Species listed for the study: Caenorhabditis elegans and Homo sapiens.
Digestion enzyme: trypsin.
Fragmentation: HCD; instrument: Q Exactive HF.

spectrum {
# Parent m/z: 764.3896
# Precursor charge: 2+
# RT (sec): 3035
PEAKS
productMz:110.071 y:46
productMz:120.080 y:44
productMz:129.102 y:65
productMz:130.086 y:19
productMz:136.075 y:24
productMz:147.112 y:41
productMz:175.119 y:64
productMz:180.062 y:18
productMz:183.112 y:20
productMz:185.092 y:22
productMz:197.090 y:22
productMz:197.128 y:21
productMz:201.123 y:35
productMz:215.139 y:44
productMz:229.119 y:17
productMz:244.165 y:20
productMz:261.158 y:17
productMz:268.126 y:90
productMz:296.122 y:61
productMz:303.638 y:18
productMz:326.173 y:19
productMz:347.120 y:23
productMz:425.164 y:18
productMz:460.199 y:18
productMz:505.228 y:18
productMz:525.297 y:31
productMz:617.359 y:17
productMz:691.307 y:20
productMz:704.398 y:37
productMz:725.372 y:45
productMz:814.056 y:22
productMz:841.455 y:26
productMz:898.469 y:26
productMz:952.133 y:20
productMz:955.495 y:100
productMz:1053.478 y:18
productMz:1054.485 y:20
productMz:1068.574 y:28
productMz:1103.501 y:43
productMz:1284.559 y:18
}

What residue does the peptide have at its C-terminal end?
R = arginine.

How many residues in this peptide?
A total of 15 residues.

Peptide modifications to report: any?
None to report.

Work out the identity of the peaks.
955.495	y9
175.119	y1
110.071	immonium H
704.398	y6
201.123	b2
1068.574	y10
898.469	y8
841.455	y7
347.120	int. SGSD
183.112	b2-H2O
460.199	b5
617.359	y5

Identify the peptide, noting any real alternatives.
{"LSGSDLGGHSSLLER": "near certain"}

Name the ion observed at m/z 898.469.
It is y8 at m/z 898.469: the last 8 residues (GHSSLLER), charge 1+.